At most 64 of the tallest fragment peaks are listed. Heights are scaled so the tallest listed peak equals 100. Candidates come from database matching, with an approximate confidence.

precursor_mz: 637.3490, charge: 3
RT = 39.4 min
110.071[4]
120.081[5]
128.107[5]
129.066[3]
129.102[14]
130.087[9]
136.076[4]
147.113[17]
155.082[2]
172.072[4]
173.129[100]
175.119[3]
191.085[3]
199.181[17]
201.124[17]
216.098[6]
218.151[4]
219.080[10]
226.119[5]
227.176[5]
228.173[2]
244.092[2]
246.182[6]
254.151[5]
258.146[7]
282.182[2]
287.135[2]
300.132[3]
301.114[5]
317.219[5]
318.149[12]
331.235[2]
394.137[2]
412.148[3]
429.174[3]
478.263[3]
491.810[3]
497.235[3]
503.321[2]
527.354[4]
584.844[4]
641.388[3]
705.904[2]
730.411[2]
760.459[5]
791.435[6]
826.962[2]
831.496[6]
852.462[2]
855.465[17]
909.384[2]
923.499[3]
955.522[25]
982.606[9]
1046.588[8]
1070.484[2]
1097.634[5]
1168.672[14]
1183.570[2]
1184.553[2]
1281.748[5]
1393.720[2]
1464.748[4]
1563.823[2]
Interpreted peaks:
  147.113 y1 +K
  246.182 y2 +V
  317.219 y3 +A
  527.354 y5 +PL
  982.606 y9
  491.810 y9^2
  1097.634 y10 +D
  1168.672 y11 +A
  584.844 y11^2
  1281.748 y12 +I
  705.904 y13^2 +E
  791.435 y15^2 +GN
  826.962 y16^2 +A
  855.465 y17^2 +G
  201.124 b2 +TV
  258.146 b3 +G
  129.102 y1-18
  130.087 y1-17
  228.173 y2-18
  173.129 a2
  955.522 parent^2
  129.066 int. GA
  172.072 int. GN
  216.098 int. NE-28
  244.092 int. NE
  282.182 int. PLA
  300.132 int. GAGN
  301.114 int. GNE
Top candidate: TVGAGNEIADGERLPLAVK (prob. 0.99)
Modified residues: none | Molecular formula: C82H140N24O28 | Precursor error: -0.9 ppm | Bond coverage: 12 of 18 | Neutral mass: 1909.025 Da

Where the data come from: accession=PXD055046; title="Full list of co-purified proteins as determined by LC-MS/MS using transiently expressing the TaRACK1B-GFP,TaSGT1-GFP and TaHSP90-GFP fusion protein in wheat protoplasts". Sample: Triticum aestivum. Recorded for this sample: material: protoplasts; genotype: transient expression of TaSGT1-GFP; treatment: bait TaSGT1-GFP; time: 16 h after transfection; extract: immunoprecipitation eluate. Protein cleavage by trypsin. Acquired with HCD fragmentation.